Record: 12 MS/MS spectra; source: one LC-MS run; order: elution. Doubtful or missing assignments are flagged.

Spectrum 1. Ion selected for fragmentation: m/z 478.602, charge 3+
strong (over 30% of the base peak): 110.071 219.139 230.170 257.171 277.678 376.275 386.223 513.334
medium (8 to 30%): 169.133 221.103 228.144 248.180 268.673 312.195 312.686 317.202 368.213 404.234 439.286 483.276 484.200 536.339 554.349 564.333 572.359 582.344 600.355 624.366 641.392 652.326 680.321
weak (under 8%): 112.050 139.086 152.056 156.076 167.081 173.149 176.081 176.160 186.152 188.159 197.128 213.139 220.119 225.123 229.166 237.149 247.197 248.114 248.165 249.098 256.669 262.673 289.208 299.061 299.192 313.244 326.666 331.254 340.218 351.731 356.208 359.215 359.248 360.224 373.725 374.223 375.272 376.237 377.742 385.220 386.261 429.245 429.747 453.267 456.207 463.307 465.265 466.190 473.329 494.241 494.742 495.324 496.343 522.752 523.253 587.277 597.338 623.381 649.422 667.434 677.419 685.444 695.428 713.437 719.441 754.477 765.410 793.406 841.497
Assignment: (tmt)-SS(ph)PVLQHK(tmt) (0.98)
Chemical formula: C55[13C]8H107N14[15N]2O19P
Monoisotopic mass: 1432.7845 Da
Bond coverage: 6 of 7
Source protein: Girdin (CCDC88A, Q3V6T2)
Residues: 1652-1659
Order not shown by the fragments: P3-V4
Peak assignments: y1+ at 376.275 | y2+ at 513.334 | y2++ at 257.171 | y3+ at 641.392 | y4+ at 754.477 | y4++ at 377.742 | b1+ at 317.202 | b2+ at 484.200 | b4+ at 680.321 | b5+ at 793.406 | y1-NH3+ at 359.248 | y2-H2O+ at 495.324 | y3-H2O+ at 623.381 | y3-NH3+ at 624.366 | y3-NH3++ at 312.686 | b2-H3PO4+ at 386.223 | b2-H2O+ at 466.190 | b3-H3PO4+ at 483.276 | b4-H3PO4+ at 582.344 | b5-H3PO4+ at 695.428 | a1+ at 289.208 | a2+ at 456.207 | a4+ at 652.326 | a5+ at 765.410 | internal-PV-CO at 169.133 | internal-PV at 197.128 | imm H at 110.071 | tag ion at 230.170

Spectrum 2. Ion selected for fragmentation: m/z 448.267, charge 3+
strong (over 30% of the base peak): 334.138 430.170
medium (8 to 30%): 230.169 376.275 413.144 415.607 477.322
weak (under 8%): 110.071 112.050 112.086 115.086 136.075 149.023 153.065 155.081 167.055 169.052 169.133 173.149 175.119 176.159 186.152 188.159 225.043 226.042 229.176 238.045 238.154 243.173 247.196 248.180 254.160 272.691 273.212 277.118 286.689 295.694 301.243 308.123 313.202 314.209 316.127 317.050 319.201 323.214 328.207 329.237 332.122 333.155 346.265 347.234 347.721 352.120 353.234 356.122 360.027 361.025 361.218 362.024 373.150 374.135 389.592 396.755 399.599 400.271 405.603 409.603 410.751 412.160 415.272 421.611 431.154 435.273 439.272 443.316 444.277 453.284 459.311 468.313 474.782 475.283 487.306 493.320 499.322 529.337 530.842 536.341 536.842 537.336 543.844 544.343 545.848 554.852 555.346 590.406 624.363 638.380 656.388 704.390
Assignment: (tmt)-VRST(ph)LTK(tmt) (0.80); alternatively (tmt)-VRS(ph)TLTK(tmt) (0.05)
These differ only in where the modification sits.
Source protein: Rac GTPase-activating protein 1 (RACGAP1, Q9H0H5)
Residues: 598-604
Peak assignments for the leading candidate: y1+ at 376.275 | y2+ at 477.322 | y3+ at 590.406 | b1+ at 329.237 | b2++ at 243.173 | b3++ at 286.689 | y2-H2O+ at 459.311 | b2-NH3+ at 468.313 | b3-NH3+ at 555.346 | b4-H3PO4++ at 328.207 | b6-H3PO4++ at 435.273 | a1+ at 301.243 | parent-H3PO4+++ at 415.607 | imm R-NH3 at 112.086 | tag ion at 230.169

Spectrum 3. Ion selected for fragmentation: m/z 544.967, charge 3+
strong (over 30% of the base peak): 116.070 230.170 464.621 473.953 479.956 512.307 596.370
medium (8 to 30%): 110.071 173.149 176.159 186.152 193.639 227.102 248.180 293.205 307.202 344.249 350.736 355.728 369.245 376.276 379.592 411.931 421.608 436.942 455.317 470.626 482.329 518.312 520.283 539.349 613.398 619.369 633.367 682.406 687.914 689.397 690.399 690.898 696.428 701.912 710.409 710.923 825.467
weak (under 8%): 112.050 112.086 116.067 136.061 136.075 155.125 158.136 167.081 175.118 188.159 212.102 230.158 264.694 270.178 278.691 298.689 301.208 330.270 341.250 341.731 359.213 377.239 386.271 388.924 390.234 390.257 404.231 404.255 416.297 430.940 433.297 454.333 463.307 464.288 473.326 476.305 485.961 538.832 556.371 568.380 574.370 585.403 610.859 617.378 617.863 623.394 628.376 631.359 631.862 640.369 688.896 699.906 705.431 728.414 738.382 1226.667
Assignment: (tmt)-RLGGPPK(tmt)S(ph)GEP (0.99)
Chemical formula: C63[13C]8H120N17[15N]2O22P
Monoisotopic mass: 1631.8802 Da
Bond coverage: 6 of 10
Source protein: PHD finger protein 23 (PHF23, Q9BUL5)
Residues: 393-403
Order not shown by the fragments: L2-G3, K7-E10
Peak assignments: y1+ at 116.070 | b1+ at 386.271 | b1++ at 193.639 | b3+ at 556.371 | b3++ at 278.691 | b4+ at 613.398 | b4++ at 307.202 | b5++ at 355.728 | b6++ at 404.255 | y2-H2O+ at 227.102 | y5-H3PO4+ at 728.414 | y6-H3PO4+ at 825.467 | b2-NH3+ at 482.329 | b3-NH3+ at 539.349 | b3-NH3++ at 270.178 | b4-NH3+ at 596.370 | b4-NH3++ at 298.689 | b7-NH3++ at 574.370 | a4+ at 585.403 | parent-H3PO4+++ at 512.307 | internal-GGP at 212.102 | imm R-NH3 at 112.086 | tag ion at 230.170

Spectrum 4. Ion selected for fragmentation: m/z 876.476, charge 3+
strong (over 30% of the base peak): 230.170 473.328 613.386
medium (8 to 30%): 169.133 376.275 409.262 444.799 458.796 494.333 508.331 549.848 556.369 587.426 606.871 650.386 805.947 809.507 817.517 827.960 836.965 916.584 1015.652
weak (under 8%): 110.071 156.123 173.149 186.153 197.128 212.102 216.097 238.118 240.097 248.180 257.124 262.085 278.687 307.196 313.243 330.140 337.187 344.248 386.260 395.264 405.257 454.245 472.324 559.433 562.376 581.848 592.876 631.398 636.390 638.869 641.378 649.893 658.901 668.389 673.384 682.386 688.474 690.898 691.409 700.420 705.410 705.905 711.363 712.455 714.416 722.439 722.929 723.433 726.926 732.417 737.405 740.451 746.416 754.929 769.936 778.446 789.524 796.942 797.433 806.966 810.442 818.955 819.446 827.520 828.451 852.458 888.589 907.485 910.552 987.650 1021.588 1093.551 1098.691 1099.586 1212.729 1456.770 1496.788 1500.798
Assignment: (tmt)-K(tmt)TEVVM(ox)NSQQTPVGT(ph)PK(tmt) (0.99)
Chemical formula: C102[13C]12H195N25[15N]3O37PS
Monoisotopic mass: 2626.4010 Da
Bond coverage: 13 of 16
Source protein: Paralemmin-1 (PALM, O75781)
Residues: 131-147
Order not shown by the fragments: Q10-T11, P12-V13, G14-T15
Peak assignments: y1+ at 376.275 | y2+ at 473.328 | y4+ at 711.363 | y6+ at 907.485 | y6++ at 454.245 | b1+ at 587.426 | b2+ at 688.474 | b3+ at 817.517 | b3++ at 409.262 | b4+ at 916.584 | b4++ at 458.796 | b5+ at 1015.652 | b5++ at 508.331 | b6++ at 581.848 | b7++ at 638.869 | b8++ at 682.386 | b9++ at 746.416 | y3-H3PO4+ at 556.369 | y3-H3PO4++ at 278.687 | y4-H3PO4+ at 613.386 | y4-H3PO4++ at 307.196 | y5-H3PO4+ at 712.455 | y6-H3PO4+ at 809.507 | y6-H3PO4++ at 405.257 | y7-H3PO4+ at 910.552 | b6-CH4SO+ at 1098.691 | b7-CH4SO+ at 1212.729 | b8-H2O++ at 673.384 | b9-H2O++ at 737.405 | b11-NH3++ at 852.458 | a1+ at 559.433 | a3+ at 789.524 | a4+ at 888.589 | internal-PV-CO at 169.133 | internal-PV at 197.128 | internal-SQ at 216.097 | internal-QQ at 257.124 | internal-M(ox)N at 262.085 | internal-NSQ at 330.140 | tag ion at 230.170

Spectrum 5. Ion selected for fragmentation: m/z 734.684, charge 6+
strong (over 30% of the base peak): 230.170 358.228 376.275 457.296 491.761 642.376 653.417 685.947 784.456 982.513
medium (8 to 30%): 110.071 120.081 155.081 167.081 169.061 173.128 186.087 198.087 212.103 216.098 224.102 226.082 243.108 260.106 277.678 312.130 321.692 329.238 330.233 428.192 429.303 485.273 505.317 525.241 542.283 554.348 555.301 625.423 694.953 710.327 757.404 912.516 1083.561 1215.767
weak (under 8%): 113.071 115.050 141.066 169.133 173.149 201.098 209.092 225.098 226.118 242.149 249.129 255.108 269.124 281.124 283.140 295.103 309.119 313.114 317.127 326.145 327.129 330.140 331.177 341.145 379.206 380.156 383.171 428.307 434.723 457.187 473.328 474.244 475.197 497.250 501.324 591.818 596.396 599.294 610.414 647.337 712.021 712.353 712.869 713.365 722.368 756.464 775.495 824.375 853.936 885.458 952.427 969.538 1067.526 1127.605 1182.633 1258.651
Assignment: (tmt)-QVPVMQGTGMQGASIQGGSQPGGFS(ph)PGQNQVTPQDHEK(tmt) (0.75); alternatively (tmt)-QVPVMQGTGMQGAS(ph)IQGGSQPGGFSPGQNQVTPQDHEK(tmt) (0.05); alternatively (tmt)-QVPVMQGTGMQGASIQGGS(ph)QPGGFSPGQNQVTPQDHEK(tmt) (0.05); alternatively something else (0.15)
These differ only in where the modification sits.
Source protein: Cleavage stimulation factor subunit 2 (CSTF2, P33240)
Residues: 500-537
Peak assignments for the leading candidate: y1+ at 376.275 | y2+ at 505.317 | y3+ at 642.376 | y3++ at 321.692 | y4+ at 757.404 | y4++ at 379.206 | y5+ at 885.458 | y6+ at 982.513 | y6++ at 491.761 | y7+ at 1083.561 | y7++ at 542.283 | y8+ at 1182.633 | y8++ at 591.818 | y10++ at 712.869 | y13++ at 853.936 | b1+ at 358.228 | b2+ at 457.296 | b3+ at 554.348 | b4+ at 653.417 | b5+ at 784.456 | b6+ at 912.516 | b7+ at 969.538 | b9+ at 1127.605 | b10+ at 1258.651 | y5-NH3++ at 434.723 | y9-NH3++ at 647.337 | y18-H3PO4++ at 1067.526 | a1+ at 330.233 | a2+ at 429.303 | a4+ at 625.423 | a5+ at 756.464 | internal-GG at 115.050 | internal-PG at 155.081 | internal-QG at 186.087 | internal-SQ-H2O at 198.087 | internal-PGG at 212.103 | internal-SQ at 216.098 | internal-QP at 226.118 | internal-IQ at 242.149 | internal-QN at 243.108 | internal-MQ at 260.106 | internal-QPG at 283.140 | internal-MQG at 317.127 | internal-QGGS at 330.140 | internal-PQD at 341.145 | internal-PGQNQ at 525.241 | imm H at 110.071 | imm F at 120.081 | tag ion at 230.170 | y10++ 13C at 713.365

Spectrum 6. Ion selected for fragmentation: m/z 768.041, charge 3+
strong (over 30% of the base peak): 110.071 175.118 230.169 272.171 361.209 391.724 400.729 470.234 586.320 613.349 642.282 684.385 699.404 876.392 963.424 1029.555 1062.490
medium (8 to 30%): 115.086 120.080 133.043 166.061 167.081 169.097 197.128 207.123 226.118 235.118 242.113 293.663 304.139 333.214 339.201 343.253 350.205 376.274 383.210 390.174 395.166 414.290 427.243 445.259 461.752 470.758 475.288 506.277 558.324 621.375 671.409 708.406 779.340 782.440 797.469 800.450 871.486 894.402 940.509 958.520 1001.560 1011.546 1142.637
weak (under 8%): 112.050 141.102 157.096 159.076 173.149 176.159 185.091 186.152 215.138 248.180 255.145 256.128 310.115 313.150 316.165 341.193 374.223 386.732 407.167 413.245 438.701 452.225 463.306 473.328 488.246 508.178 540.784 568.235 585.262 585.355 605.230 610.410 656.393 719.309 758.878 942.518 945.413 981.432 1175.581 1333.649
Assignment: (tmt)-MPQLTASAIVSPHGDES(ph)PR (0.99)
Chemical formula: C92[13C]4H158N26[15N]O34PS
Monoisotopic mass: 2301.1027 Da
Bond coverage: 10 of 18
Source protein: TAF6-like RNA polymerase II p300/CBP-associated factor-associated factor 65 kDa subunit 6L (TAF6L, Q9Y6J9)
Residues: 485-503
Order not shown by the fragments: P2-Q3, V10-S17
Peak assignments: y1+ at 175.118 | y2+ at 272.171 | b1+ at 361.209 | b3+ at 586.320 | b4+ at 699.404 | b5+ at 800.450 | b6+ at 871.486 | b7+ at 958.520 | b8+ at 1029.555 | b9+ at 1142.637 | y2-NH3+ at 255.145 | y3-H3PO4+ at 341.193 | y4-H3PO4+ at 470.234 | y5-H3PO4+ at 585.262 | y6-H3PO4+ at 642.282 | y7-H3PO4+ at 779.340 | y7-H3PO4++ at 390.174 | y8-H3PO4+ at 876.392 | y8-H3PO4++ at 438.701 | y9-H3PO4+ at 963.424 | y10-H3PO4+ at 1062.490 | y11-H3PO4+ at 1175.581 | y13-H3PO4+ at 1333.649 | b5-H2O+ at 782.440 | b7-H2O+ at 940.509 | b8-H2O+ at 1011.546 | a1+ at 333.214 | a3+ at 558.324 | a4+ at 671.409 | a8+ at 1001.560 | internal-SP-CO at 157.096 | internal-AS at 159.076 | internal-SP-H2O at 167.081 | internal-SP at 185.091 | internal-LT-H2O at 197.128 | internal-PH-CO at 207.123 | internal-LT at 215.138 | internal-PQ at 226.118 | internal-PH at 235.118 | internal-HGD at 310.115 | internal-PQL at 339.201 | internal-PHGD at 407.167 | imm H at 110.071 | tag ion at 230.169

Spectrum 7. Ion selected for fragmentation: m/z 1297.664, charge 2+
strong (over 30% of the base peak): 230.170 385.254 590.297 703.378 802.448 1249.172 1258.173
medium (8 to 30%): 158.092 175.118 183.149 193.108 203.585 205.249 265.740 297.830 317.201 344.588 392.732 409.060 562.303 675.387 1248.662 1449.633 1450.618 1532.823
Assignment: (tmt)-SSGEIVYC(cam)GQVFEK(tmt)S(ph)PLR (0.85); alternatively something else (0.15)
Chemical formula: C106[13C]8H183N26[15N]2O36PS
Monoisotopic mass: 2593.3017 Da
Bond coverage: 6 of 17
Source protein: Large ribosomal subunit protein eL20 (RPL18A, Q02543)
Residues: 57-74
Order not shown by the fragments: S2-E4, Y7-S15, P16-L17
Peak assignments: y1+ at 175.118 | y3+ at 385.254 | b1+ at 317.201 | b4+ at 590.297 | b5+ at 703.378 | b6+ at 802.448 | y1-NH3+ at 158.092 | a4+ at 562.303 | a5+ at 675.387 | parent-H3PO4++ at 1248.662 | tag ion at 230.170

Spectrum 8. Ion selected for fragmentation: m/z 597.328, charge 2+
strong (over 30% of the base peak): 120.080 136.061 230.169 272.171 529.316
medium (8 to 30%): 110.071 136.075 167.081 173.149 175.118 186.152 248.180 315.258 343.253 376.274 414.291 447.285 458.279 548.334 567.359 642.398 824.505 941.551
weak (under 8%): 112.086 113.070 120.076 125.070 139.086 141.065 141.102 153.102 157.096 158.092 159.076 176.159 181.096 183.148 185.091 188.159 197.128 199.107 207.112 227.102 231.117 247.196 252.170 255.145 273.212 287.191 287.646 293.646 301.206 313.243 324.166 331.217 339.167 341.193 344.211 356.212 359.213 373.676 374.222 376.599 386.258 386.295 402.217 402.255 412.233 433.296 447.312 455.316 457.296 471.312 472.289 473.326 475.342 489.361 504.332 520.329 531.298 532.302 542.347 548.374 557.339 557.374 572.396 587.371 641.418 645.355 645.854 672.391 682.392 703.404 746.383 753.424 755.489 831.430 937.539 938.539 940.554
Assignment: (tmt)-LADILS(ph)PR (0.99)
Chemical formula: C47[13C]4H90N12[15N]O17P
Monoisotopic mass: 1192.6420 Da
Bond coverage: 7 of 7
Source protein: Rho guanine nucleotide exchange factor 17 (ARHGEF17, Q96PE2)
Residues: 909-916
Order not shown by the fragments: none
Peak assignments: y1+ at 175.118 | y2+ at 272.171 | b1+ at 343.253 | b2+ at 414.291 | b3+ at 529.316 | b4+ at 642.398 | b5+ at 755.489 | y1-NH3+ at 158.092 | y2-NH3+ at 255.145 | y3-H3PO4+ at 341.193 | y5-H3PO4+ at 567.359 | y5-H2O++ at 324.166 | y6-H3PO4+ at 682.392 | y7-H3PO4+ at 753.424 | b6-H3PO4+ at 824.505 | a1+ at 315.258 | a2+ at 386.295 | parent-H3PO4++ at 548.334 | imm R-NH3 at 112.086 | tag ion at 230.169

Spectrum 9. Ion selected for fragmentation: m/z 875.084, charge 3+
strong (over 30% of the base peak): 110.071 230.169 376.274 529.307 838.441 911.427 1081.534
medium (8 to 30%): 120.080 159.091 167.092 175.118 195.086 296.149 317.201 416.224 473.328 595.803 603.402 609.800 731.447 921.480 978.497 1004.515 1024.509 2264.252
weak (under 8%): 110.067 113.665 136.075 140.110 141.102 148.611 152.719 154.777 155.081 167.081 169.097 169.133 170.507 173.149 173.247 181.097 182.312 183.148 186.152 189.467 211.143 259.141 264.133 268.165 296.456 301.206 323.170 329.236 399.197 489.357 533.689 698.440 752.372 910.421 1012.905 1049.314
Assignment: (tmt)-SFSTGSDLGHWVTT(ph)PPDIPGSR (0.90); alternatively (tmt)-SFSTGSDLGHWVT(ph)TPPDIPGSR (0.05)
These differ only in where the modification sits.
Chemical formula: C110[13C]4H173N29[15N]O39P
Monoisotopic mass: 2622.2318 Da
Bond coverage: 10 of 21
Source protein: Mitochondrial outer membrane protein SLC25A46 (SLC25A46, Q96AG3)
Residues: 32-53
Order not shown by the fragments: F2-D7, W11-V12, T13-T14, P15-D17, P19-S21
Peak assignments for the leading candidate: y1+ at 175.118 | y4+ at 416.224 | y5+ at 529.307 | y8+ at 838.441 | b1+ at 317.201 | b7+ at 911.427 | b8+ at 1024.509 | b9+ at 1081.534 | b10++ at 609.800 | b12++ at 752.372 | y4-NH3+ at 399.197 | y9-H3PO4+ at 921.480 | internal-PG at 155.081 | internal-GH-CO at 167.092 | internal-IP-CO at 183.148 | internal-GH at 195.086 | internal-IP at 211.143 | internal-IPG at 268.165 | imm H at 110.071 | imm F at 120.080 | imm W at 159.091 | tag ion at 230.169

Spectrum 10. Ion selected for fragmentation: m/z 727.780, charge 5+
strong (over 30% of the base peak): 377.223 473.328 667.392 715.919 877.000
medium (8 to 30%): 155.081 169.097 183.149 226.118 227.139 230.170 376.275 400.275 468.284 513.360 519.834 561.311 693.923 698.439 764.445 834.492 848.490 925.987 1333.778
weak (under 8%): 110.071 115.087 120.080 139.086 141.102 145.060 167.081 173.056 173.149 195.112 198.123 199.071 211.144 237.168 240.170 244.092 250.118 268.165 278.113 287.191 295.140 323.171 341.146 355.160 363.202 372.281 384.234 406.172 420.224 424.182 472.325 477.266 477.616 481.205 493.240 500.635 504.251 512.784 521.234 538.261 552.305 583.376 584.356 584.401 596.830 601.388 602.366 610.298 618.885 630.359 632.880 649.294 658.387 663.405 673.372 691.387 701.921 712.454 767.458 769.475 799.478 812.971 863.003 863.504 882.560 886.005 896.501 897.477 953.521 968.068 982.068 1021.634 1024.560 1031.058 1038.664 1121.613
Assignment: (tmt)-GLLAQGLRPES(ph)PPPAGPLLNGAPAGES(ph)PQPK(tmt) (0.99)
Chemical formula: C150[13C]8H260N40[15N]2O51P2
Monoisotopic mass: 3633.8727 Da
Bond coverage: 17 of 30
Source protein: Protein Niban 2 (NIBAN2, Q96TA1)
Residues: 655-685
Order not shown by the fragments: P9-E10, S11-A15, P17-L18, L19-A22, P23-S27
Peak assignments: y1+ at 376.275 | y2+ at 473.328 | y2++ at 237.168 | y3+ at 601.388 | y4+ at 698.439 | y9++ at 610.298 | b1+ at 287.191 | b2+ at 400.275 | b3+ at 513.360 | b4+ at 584.401 | b5+ at 712.454 | b6+ at 769.475 | b7+ at 882.560 | b8+ at 1038.664 | b8++ at 519.834 | b10++ at 632.880 | b15++ at 897.477 | b16++ at 925.987 | b18++ at 1031.058 | y3-H2O+ at 583.376 | y3-NH3+ at 584.356 | y5-H3PO4+ at 767.458 | y5-H3PO4++ at 384.234 | y6-H3PO4+ at 896.501 | y7-H3PO4+ at 953.521 | y7-H3PO4++ at 477.266 | y8-H3PO4+ at 1024.560 | y8-H3PO4++ at 512.784 | y9-H3PO4+ at 1121.613 | y9-H3PO4++ at 561.311 | y10-H3PO4++ at 596.830 | b8-NH3+ at 1021.634 | b11-H3PO4+ at 1333.778 | b11-H3PO4++ at 667.392 | b12-H3PO4++ at 715.919 | b13-H3PO4++ at 764.445 | b14-H3PO4++ at 812.971 | b15-H3PO4++ at 848.490 | b16-H3PO4++ at 877.000 | b18-H3PO4++ at 982.068 | a2+ at 372.281 | internal-PA-CO at 141.102 | internal-GP at 155.081 | internal-PA at 169.097 | internal-PL-CO at 183.149 | internal-PP at 195.112 | internal-PQ-CO at 198.123 | internal-PL at 211.144 | internal-PQ at 226.118 | internal-GPL at 268.165 | internal-PQP at 323.171 | internal-PAGE at 355.160 | internal-PPPA at 363.202 | internal-PPPAG at 420.224 | tag ion at 230.170

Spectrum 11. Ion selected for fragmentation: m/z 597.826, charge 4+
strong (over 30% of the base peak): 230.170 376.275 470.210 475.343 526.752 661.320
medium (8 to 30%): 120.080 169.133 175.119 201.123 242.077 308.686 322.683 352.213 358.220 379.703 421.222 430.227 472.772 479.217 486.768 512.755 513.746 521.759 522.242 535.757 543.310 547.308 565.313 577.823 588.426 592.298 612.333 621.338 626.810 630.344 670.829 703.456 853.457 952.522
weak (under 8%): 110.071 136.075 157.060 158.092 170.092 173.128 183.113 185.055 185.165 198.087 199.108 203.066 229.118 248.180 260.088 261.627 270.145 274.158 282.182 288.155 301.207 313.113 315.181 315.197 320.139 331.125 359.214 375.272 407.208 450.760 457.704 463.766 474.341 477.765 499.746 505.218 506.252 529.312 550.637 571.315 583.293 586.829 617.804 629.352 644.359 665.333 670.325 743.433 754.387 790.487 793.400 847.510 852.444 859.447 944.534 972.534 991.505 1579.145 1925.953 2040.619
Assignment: (tmt)-RSSS(ph)ETILSSLAGSDIVK(tmt) (0.60); alternatively (tmt)-RSS(ph)SETILSSLAGSDIVK(tmt) (0.25); alternatively (tmt)-RS(ph)SSETILSSLAGSDIVK(tmt) (0.15)
These differ only in where the modification sits.
Source protein: Cerebellar degeneration-related protein 2 (CDR2, Q01850)
Residues: 308-325
Peak assignments for the leading candidate: y1+ at 376.275 | y2+ at 475.343 | y3+ at 588.426 | y4+ at 703.456 | y5+ at 790.487 | y6+ at 847.510 | b6++ at 479.217 | b7++ at 535.757 | b8++ at 592.298 | b3-NH3+ at 543.310 | b4-H3PO4+ at 629.352 | b4-H3PO4++ at 315.181 | b5-H3PO4++ at 379.703 | b6-H3PO4+ at 859.447 | b6-H3PO4++ at 430.227 | b6-H2O++ at 470.210 | b7-H3PO4+ at 972.534 | b7-H3PO4++ at 486.768 | b7-H2O++ at 526.752 | b8-H2O++ at 583.293 | b9-H3PO4++ at 586.829 | b9-H2O++ at 626.810 | b10-H3PO4++ at 630.344 | b10-H2O++ at 670.325 | internal-LS-CO at 173.128 | internal-LS-H2O at 183.113 | internal-SD-H2O at 185.055 | internal-LS at 201.123 | internal-SD at 203.066 | internal-DI at 229.118 | internal-GSD-H2O at 242.077 | internal-GSD at 260.088 | internal-LSS-H2O at 270.145 | internal-LSS at 288.155 | internal-AGSD at 331.125 | tag ion at 230.170 | b10-H2O++ 13C at 670.829

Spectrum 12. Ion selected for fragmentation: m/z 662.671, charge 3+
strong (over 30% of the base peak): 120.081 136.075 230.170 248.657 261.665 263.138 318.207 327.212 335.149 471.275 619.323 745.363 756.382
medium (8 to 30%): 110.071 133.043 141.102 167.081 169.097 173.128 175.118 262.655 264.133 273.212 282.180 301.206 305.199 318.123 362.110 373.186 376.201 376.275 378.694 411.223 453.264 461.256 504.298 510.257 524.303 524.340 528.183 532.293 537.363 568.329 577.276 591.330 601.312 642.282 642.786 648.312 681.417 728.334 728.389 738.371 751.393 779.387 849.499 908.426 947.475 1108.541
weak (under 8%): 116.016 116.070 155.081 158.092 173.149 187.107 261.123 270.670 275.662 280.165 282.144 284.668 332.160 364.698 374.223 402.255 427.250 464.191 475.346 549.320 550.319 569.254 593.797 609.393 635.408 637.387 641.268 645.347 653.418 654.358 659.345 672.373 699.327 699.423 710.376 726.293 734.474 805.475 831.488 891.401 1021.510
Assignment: (tmt)-ATS(ph)PLVSLYPALEC(cam)R (0.98)
Chemical formula: C82[13C]4H142N20[15N]O28PS
Monoisotopic mass: 1984.9896 Da
Bond coverage: 13 of 14
Source protein: OTU domain-containing protein 5 (OTUD5, Q96G74)
Residues: 506-520
Order not shown by the fragments: P4-L5
Peak assignments: y1+ at 175.118 | y2+ at 335.149 | y3+ at 464.191 | y4+ at 577.276 | y5+ at 648.312 | y6+ at 745.363 | y6++ at 373.186 | y7+ at 908.426 | y8+ at 1021.510 | y9+ at 1108.541 | b1+ at 301.206 | b2+ at 402.255 | b3+ at 569.254 | b5+ at 779.387 | y1-NH3+ at 158.092 | y2-NH3+ at 318.123 | y6-NH3+ at 728.334 | y7-NH3+ at 891.401 | b3-H3PO4+ at 471.275 | b4-H3PO4+ at 568.329 | b5-H3PO4+ at 681.417 | b7-H2O+ at 947.475 | a1+ at 273.212 | a5+ at 751.393 | internal-PAL at 282.180 | internal-YPA at 332.160 | internal-PALE at 411.223 | imm C(cam) at 133.043 | imm Y at 136.075 | tag ion at 230.170

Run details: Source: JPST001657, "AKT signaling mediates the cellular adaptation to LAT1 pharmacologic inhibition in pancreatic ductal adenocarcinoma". Derived from Homo sapiens. The protease here was trypsin. What were the spectra measured on? Q Exactive.